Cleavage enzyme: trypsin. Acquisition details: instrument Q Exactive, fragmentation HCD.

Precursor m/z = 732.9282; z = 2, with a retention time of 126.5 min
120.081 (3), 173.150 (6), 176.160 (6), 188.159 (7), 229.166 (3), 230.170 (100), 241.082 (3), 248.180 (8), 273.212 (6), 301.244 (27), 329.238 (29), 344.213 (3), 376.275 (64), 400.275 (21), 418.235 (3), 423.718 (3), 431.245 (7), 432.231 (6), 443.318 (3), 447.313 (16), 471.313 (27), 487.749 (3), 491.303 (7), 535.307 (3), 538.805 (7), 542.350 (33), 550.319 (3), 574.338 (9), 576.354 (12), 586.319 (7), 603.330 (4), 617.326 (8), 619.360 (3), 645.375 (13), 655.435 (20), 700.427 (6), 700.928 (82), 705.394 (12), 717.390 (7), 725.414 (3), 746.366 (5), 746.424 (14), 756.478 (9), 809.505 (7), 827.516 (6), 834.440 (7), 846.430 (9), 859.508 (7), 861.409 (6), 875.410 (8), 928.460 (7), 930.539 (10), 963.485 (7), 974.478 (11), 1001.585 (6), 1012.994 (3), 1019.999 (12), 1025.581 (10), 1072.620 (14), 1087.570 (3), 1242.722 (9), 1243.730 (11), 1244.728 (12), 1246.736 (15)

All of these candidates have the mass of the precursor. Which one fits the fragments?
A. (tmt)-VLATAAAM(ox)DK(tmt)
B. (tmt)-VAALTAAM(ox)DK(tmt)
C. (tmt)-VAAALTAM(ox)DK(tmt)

The answer is (tmt)-VAAALTAM(ox)DK(tmt), option C.

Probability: 0.99
Fragment matches: 230.170 [intact tag], 301.244 [a1+], 329.238 [b1+], 376.275 [y1+], 400.275 [b2+], 443.318 [a3+], 471.313 [b3+], 491.303 [y2+], 542.350 [b4+], 574.338 [y3-CH4SO+], 645.375 [y4-CH4SO+], 655.435 [b5+], 700.928 [precursor-CH4SO++], 746.424 [y5-CH4SO+], 756.478 [b6+], 809.505 [b7-H2O+], 827.516 [b7+], 859.508 [y6-CH4SO+], 930.539 [y7-CH4SO+], 1001.585 [y8-CH4SO+], 1025.581 [b9-CH4SO+], 1072.620 [y9-CH4SO+]